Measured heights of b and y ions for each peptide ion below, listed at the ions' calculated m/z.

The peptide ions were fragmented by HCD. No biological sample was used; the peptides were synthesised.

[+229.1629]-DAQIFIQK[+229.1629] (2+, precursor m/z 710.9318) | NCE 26
345.197 56 b1
376.276 55 y1
416.234 35 b2
504.334 75 y2
544.293 63 b3
617.418 42 y3
657.377 80 b4
764.487 100 y4
804.445 51 b5
877.571 43 y5
917.529 63 b6
1005.629 26 y6
1045.588 32 b7
1076.667 47 y7

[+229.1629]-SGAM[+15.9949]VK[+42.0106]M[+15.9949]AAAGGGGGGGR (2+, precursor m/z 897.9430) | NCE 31
175.119 31 y1
289.162 11 y3
317.202 68 b1
346.183 15 y4
374.224 32 b2
403.205 13 y5
445.261 82 b3
460.226 11 y6
517.248 21 y7
574.269 88 y8
592.296 54 b4
645.306 82 y9
691.365 64 b5
716.343 79 y10
787.381 100 y11
861.470 98 b6
934.416 60 y12
1008.506 22 b7
1079.543 19 b8
1104.521 48 y13
1150.580 35 b9
1203.590 27 y14
1221.617 24 b10
1278.638 20 b11
1478.684 13 y17

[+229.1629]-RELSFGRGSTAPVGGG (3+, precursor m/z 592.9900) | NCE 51
133.061 100 y2
190.082 22 y3
193.639 13 b1 2+
258.161 10 b2 2+
289.151 4 y4
314.703 4 b3 2+
358.219 9 b4 2+
386.203 4 y5
386.271 24 b1
431.753 5 b5 2+
460.264 11 b6 2+
515.314 11 b2
538.314 11 b7 2+
566.825 8 b8 2+
610.341 18 b9 2+
628.398 2 b3
660.865 64 b10 2+
696.383 6 b11 2+
715.430 3 b4
862.498 4 b5
919.520 9 b6

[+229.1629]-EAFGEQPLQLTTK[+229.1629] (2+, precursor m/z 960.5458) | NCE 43
359.213 100 b1
376.276 40 y1
430.250 65 b2
477.323 28 y2
577.318 26 b3
578.371 21 y3
634.340 23 b4
691.455 12 y4
763.382 36 b5
819.514 6 y5
891.441 29 b6
932.598 2 y6
988.494 3 b7
1029.651 8 y7
1101.578 3 b8
1229.636 2 b9

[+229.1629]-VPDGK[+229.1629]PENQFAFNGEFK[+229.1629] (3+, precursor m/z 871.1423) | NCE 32
329.239 100 b1
376.276 22 y1
478.302 16 b5 2+
523.344 25 y2
526.829 1 b6 2+
541.318 44 b3
591.350 13 b7 2+
598.340 2 b4
648.372 11 b8 2+
652.387 5 y3
709.408 23 y4
712.401 25 b9 2+
785.935 25 b10 2+
821.454 28 b11 2+
823.451 25 y5
828.915 3 y12 2+
894.988 11 b12 2+
952.009 10 b13 2+
955.598 6 b5
970.520 26 y6
980.520 4 b14 2+
1007.544 2 y13 2+
1036.054 53 y14 2+
1041.557 20 y7
1045.041 8 b15 2+
1093.568 2 y15 2+
1118.576 3 b16 2+
1142.094 90 y16 2+
1181.693 1 b7
1188.625 12 y8
1295.736 1 b8
1316.684 4 y9
1423.795 1 b9
1430.727 4 y10
1656.822 8 y12

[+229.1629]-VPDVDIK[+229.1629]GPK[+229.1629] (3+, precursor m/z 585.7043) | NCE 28
329.239 51 b1
376.276 2 y1
444.308 5 y4 2+
473.328 4 y2
500.850 97 y5 2+
530.350 8 y3
541.318 21 b3
558.363 3 y6 2+
607.897 49 y7 2+
613.381 12 b7 2+
641.892 4 b8 2+
690.419 2 b9 2+
713.937 100 y9 2+
755.414 31 b5

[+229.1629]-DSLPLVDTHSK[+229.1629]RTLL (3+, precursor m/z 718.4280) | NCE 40
132.102 13 y1
345.197 51 b1
432.229 77 b2
502.335 12 y4
542.345 13 y7 2+
545.313 100 b3
592.869 83 y8 2+
642.366 15 b4
650.383 6 y9 2+
755.450 38 b5
756.459 11 y11 2+
804.985 31 y12 2+
854.518 14 b6
905.043 6 y14 2+
946.625 9 y6
969.545 40 b7
1070.593 9 b8
1083.684 6 y7
1184.731 10 y8
1299.758 8 y9
1608.964 9 y12

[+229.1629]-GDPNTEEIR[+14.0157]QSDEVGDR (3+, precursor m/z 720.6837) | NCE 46
175.119 81 y1
287.192 11 b1
290.146 4 y2
347.167 8 y3
402.219 100 b2
446.236 21 y4
499.271 10 b3
575.278 26 y5
594.802 7 y10 2+
613.314 22 b4
628.328 3 b9 2+
659.323 1 y11 2+
690.305 4 y6
714.362 7 b5
777.337 10 y7
793.386 7 b12 2+
843.405 8 b6
857.908 2 b13 2+
879.916 5 y15 2+
905.396 8 y8
972.447 8 b7
1085.531 1 b8